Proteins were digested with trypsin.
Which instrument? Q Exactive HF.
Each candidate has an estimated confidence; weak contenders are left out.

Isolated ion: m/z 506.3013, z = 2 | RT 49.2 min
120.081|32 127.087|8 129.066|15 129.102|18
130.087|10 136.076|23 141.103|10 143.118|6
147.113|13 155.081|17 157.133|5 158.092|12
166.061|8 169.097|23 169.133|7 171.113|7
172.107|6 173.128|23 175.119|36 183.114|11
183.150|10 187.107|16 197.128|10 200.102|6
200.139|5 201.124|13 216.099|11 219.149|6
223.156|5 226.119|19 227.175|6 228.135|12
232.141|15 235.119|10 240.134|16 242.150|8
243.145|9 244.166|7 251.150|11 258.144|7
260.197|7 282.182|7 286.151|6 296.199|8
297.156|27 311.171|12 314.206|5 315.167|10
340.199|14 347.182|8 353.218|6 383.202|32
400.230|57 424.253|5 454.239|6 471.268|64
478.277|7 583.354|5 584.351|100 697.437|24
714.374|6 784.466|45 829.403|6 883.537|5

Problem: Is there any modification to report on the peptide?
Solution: No, none to report.

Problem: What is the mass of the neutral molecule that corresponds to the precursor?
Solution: It is 1010.588 Da, since (m/z − 1.00728) × 2 gives that value.

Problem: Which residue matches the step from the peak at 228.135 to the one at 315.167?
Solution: The interval measures 87.032 and matches serine (S), residue mass 87.032.

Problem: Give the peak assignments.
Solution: 175.12 = y1 +R; 232.14 = y2 +G; 400.23 = y4 +PA; 471.27 = y5 +A; 584.35 = y6 +L; 697.44 = y7 +I; 784.47 = y8 +S; 883.54 = y9 +V; 129.07 = b2 +GA; 228.14 = b3 +V; 315.17 = b4 +S; 158.09 = y1-NH3; 286.15 = y3-NH3; 383.20 = y4-NH3; 454.24 = y5-NH3; 297.16 = b4-H2O; 200.14 = a3; 141.10 = internal AP-CO; 143.12 = internal AV-CO; 169.10 = internal AP; 171.11 = internal AV; 173.13 = internal SI-CO; 183.11 = internal SI-H2O; 187.11 = internal VS; 201.12 = internal SI; 226.12 = internal PAG; 227.18 = internal IL; 240.13 = internal APA; 258.14 = internal AVS; 282.18 = internal LAP; 296.20 = internal SIL-H2O; 314.21 = internal SIL; 353.22 = internal LAPA

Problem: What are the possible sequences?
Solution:
1. GAVSILAPAGR, 99%